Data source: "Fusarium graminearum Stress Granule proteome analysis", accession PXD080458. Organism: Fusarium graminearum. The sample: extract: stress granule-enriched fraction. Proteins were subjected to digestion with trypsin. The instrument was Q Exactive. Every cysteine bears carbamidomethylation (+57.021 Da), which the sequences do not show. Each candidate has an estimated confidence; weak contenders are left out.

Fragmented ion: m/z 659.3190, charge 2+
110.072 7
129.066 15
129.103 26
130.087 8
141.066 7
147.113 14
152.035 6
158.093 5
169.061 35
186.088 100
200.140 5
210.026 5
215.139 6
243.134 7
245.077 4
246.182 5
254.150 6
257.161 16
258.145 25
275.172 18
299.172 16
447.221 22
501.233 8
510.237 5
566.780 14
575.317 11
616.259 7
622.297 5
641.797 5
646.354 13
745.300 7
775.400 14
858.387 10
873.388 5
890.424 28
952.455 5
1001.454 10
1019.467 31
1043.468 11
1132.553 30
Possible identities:
1. GQLEDEAKGDQK 99%
Mass error: +2.0 ppm | Explained intensity: 85% | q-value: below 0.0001 | From protein: Ribosomal protein YmL11, mitochondrial (FUG_LOCUS55406, A0A2H3FNG9) | Taxon: Gibberella zeae
Peak identities: 147.113 is y1+ | 275.172 is y2+ | 447.221 is y4+ | 575.317 is y5+ | 646.354 is y6+ | 775.400 is y7+ | 890.424 is y8+ | 1019.467 is y9+ | 510.237 is y9++ | 1132.553 is y10+ | 566.780 is y10++ | 186.088 is b2+ | 299.172 is b3+ | 1043.468 is b10+ | 129.103 is y1-H2O+ | 130.087 is y1-NH3+ | 257.161 is y2-H2O+ | 258.145 is y2-NH3+ | 1001.454 is y9-H2O+ | 501.233 is y9-H2O++ | 622.297 is y11-NH3++ | 169.061 is b2-NH3+ | 158.093 is a2+ | 200.140 is int AK | 215.139 is int LE-CO | 243.134 is int LE | 245.077 is int ED